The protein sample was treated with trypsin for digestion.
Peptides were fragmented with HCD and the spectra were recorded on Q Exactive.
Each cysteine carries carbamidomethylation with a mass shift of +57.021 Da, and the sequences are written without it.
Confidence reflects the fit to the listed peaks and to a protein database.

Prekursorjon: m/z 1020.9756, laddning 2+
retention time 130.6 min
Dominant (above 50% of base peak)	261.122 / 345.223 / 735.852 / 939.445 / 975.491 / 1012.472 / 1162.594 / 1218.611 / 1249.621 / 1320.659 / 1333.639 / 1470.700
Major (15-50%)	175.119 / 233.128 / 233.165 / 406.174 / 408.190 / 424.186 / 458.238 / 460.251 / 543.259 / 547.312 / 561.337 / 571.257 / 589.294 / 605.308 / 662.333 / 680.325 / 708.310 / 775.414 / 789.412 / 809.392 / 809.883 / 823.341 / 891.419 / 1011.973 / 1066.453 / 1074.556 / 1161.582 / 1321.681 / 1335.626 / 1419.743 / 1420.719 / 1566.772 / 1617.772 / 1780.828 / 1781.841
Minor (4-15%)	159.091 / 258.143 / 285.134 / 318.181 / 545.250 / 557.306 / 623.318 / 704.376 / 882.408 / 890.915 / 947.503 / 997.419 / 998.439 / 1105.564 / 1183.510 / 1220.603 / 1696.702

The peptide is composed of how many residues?
The peptide is 17 residues long.

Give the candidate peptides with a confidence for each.
YPYFHDGSVWSLEDAVR (99%)

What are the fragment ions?
175.12 y1, 345.22 y3, 460.25 y4, 589.29 y5, 789.41 y7, 975.49 y8, 1074.56 y9, 1161.58 y10, 1218.61 y11, 1333.64 y12, 1470.70 y13, 735.85 y13(2+), 1617.77 y14, 809.39 y14(2+), 1780.83 y15, 890.92 y15(2+), 939.45 y16(2+), 261.12 b2, 424.19 b3, 571.26 b4, 708.31 b5, 823.34 b6, 1066.45 b9, 882.41 y15-NH3(2+), 406.17 b3-H2O, 233.13 a2, 543.26 a4, 1011.97 precursor-H2O(2+), 1012.47 precursor-NH3(2+), 285.13 int FH, 408.19 int PYF, 545.25 int PYFH, 159.09 imm. W, 891.42 y15(2+)+i, 1781.84 y15+i

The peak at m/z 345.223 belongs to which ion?
Ion: y3. m/z: 345.223. Corresponds to the last 3 residues (AVR), charge 1+.

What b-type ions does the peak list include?
b2, b3, b4, b5, b6 and b9.

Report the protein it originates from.
Cytochrome c peroxidase (cpx, O66533), residues 287 to 303.